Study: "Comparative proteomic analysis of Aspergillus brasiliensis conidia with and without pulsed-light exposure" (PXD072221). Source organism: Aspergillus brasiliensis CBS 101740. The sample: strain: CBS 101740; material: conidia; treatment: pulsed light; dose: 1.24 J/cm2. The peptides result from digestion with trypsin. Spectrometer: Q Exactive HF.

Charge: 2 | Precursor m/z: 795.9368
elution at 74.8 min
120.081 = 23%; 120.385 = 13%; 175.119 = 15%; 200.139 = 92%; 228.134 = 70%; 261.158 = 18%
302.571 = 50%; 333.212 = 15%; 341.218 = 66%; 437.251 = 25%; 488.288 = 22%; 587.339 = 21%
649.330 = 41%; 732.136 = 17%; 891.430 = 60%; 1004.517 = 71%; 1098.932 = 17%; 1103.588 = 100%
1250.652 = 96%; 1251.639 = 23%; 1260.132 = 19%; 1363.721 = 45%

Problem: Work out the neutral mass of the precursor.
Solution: 1589.859 Da; that is (m/z − 1.00728) times 2.

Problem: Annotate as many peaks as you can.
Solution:
m/z 175.119: y1
m/z 437.251: y3
m/z 649.330: y5
m/z 891.430: y7
m/z 1004.517: y8
m/z 1103.588: y9
m/z 1250.652: y10
m/z 228.134: b2
m/z 341.218: b3
m/z 488.288: b4
m/z 200.139: a2
m/z 261.158: int LF
m/z 120.081: imm. F

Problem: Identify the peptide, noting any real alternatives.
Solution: NILFVINQPDVYR
Certainty: high, 99%
Could also be: nothing close

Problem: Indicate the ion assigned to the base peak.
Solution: The peak at m/z 1103.588 is assigned to y9, which represents the last 9 residues (VINQPDVYR), charge 1+.

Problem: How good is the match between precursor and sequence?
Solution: Compared with the calculated m/z (795.9356), the error amounts to +1.6 ppm.

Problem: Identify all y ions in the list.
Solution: y1, y3, y5, y7, y8, y9 and y10.

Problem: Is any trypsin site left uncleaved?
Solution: The peptide contains none.